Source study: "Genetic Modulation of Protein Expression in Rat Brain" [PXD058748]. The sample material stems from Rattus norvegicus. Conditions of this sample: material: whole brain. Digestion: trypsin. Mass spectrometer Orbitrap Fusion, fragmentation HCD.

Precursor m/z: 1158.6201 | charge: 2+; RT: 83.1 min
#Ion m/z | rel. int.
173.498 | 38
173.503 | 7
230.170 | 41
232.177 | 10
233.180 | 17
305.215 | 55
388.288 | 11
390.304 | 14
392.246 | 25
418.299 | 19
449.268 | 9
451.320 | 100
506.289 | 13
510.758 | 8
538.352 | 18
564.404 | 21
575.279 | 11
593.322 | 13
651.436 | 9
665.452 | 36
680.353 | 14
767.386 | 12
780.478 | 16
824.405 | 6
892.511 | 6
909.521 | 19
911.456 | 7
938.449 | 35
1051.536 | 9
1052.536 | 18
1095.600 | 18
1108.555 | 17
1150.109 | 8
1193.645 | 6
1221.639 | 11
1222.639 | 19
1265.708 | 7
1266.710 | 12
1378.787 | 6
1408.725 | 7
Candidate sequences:
#1 (+304.21)-SGGSSSGNLGLWEDTLK(+304.21), 99%
Modifications: a TMTpro tag on the N-terminus and a TMTpro tag on K17; Monoisotopic mass: 2315.2254 Da; Precursor mass error: +0.1 ppm; Explained intensity: 63%; Backbone bonds with an ion: 16 of 16; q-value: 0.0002; Protein's organism: Rattus norvegicus; Neutral mass: 2315.226 Da
Annotation: intact tag (305.215); b1 (392.246); b2 (449.268); y1 (451.320); b3 (506.289); y2 (564.404); b4 (593.322); y3 (665.452); b5 (680.353); b6 (767.386); y4 (780.478); b7 (824.405); y5 (909.521); b8 (938.449); b9 (1051.536); y6 (1095.600); b10 (1108.555); precursor-NH3^2 (1150.109); a11 (1193.645); b11 (1221.639); y8 (1265.708); y9 (1378.787)